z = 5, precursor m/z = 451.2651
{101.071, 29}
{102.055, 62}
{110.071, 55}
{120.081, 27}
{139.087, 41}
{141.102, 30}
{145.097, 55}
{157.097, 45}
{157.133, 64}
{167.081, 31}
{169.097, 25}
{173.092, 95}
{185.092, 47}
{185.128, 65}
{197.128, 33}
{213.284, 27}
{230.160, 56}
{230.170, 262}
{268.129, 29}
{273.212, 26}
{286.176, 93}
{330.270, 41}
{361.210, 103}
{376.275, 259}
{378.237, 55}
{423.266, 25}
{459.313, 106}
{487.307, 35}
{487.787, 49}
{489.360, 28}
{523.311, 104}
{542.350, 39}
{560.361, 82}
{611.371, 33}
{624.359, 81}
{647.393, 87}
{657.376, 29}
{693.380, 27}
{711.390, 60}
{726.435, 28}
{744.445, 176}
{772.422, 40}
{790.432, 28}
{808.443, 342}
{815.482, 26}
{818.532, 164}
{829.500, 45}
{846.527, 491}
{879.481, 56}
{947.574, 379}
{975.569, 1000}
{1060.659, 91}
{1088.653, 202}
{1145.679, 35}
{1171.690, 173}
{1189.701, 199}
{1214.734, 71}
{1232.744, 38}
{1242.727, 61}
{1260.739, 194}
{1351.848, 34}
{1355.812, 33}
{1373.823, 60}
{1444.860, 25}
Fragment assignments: imm(Q) 101.071; imm(E) 102.055; AP-28 internal 141.102; TA-28 internal 145.097; PS-28 internal 157.097; AL-28 internal 157.133; PS-18 internal 167.081; AP internal 169.097; TA internal 173.092; PS internal 185.092; AL internal 185.128; intact tag 230.170; ITA internal 286.176; b(1) 361.210; y(1) 376.275; y(2)-64 459.313; K[+229.1629]E internal 487.307; y(2) 523.311; y(3)-64 560.361; y(3) 624.359; y(4)-64 647.393; y(4)-18 693.380; y(4) 711.390; y(5)-64 744.445; y(5)-18 790.432; y(5) 808.443; y(6)-64 815.482; a(3) 818.532; b(3)-17 829.500; b(3) 846.527; y(6) 879.481; a(4) 947.574; b(4) 975.569; a(5) 1060.659; b(5) 1088.653; b(6)-18 1171.690; b(6) 1189.701; a(7) 1232.744; b(7)-18 1242.727; b(7) 1260.739; b(8)-18 1355.812; b(8) 1373.823; b(9) 1444.860
Best candidate: [+229.1629]-MQK[+229.1629]EITALAPSTM[+15.9949]K[+229.1629]
Estimated probability: 99%
Calculated monoisotopic mass: 2251.2888 Da; Matched intensity: 88%; Bonds covered: 12 of 13; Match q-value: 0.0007; Neutral mass: 2251.289 Da

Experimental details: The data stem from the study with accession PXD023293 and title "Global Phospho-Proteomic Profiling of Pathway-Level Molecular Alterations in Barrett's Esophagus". The material is from Homo sapiens. Sample details: material: esophageal biopsy; multiplexed: Barrett's esophagus, paired adjacent normal and non-Barrett's control biopsies. Proteolysis: trypsin. Recorded on Q Exactive HF-X. Processing: isotope clusters collapsed and converted to charge 1; other peaks left as measured.